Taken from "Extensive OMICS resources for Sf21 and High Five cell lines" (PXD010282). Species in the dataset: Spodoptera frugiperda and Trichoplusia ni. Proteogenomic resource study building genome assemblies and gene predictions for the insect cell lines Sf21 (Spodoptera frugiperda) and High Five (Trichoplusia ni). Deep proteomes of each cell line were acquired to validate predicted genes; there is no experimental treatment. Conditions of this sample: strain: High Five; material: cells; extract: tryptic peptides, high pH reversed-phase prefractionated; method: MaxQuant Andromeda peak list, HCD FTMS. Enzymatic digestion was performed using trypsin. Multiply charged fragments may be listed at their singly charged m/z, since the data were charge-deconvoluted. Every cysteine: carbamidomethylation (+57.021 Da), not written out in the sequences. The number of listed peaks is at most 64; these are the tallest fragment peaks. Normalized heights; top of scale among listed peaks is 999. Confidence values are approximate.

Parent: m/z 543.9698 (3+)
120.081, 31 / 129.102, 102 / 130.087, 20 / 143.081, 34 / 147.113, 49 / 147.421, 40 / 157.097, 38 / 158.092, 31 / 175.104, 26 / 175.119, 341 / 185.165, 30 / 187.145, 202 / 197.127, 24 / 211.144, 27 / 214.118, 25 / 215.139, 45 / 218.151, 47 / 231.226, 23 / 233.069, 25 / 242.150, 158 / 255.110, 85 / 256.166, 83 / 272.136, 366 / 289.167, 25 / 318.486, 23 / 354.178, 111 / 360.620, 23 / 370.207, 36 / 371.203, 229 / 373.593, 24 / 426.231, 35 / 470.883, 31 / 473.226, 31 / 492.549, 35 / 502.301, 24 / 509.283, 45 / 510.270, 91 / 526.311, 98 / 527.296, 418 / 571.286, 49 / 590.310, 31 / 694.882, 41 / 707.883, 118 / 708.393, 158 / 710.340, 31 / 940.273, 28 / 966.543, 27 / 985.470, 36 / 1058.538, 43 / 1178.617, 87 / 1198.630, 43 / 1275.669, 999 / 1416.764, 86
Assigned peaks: 1275.669 [y12]; 242.150 [b3]; 129.102 [y1-H2O]; 1178.617 [y11]; 256.166 [internal AAL]; 147.113 [y1]; 218.151 [y2]; 694.882 [y13^2+]; 143.081 [b2]; 966.543 [y9]; 130.087 [y1-NH3]
Ranked matches:
- AAVLPPDHAALDQLAK - fairly high
Modified residues: none; Formula: C73H120N20O22; Calculated mass: 1628.8886 Da; Cleavages seen: 7 of 15; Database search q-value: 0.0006; Source protein: LIM domain-binding protein 2 isoform X1 (LOC113492304, A0A7E5VB99); Position in protein: 204-219; Protein's organism: Trichoplusia ni; Neutral mass: 1628.888 Da; Order not shown by the fragments: P6-D7, H8-L14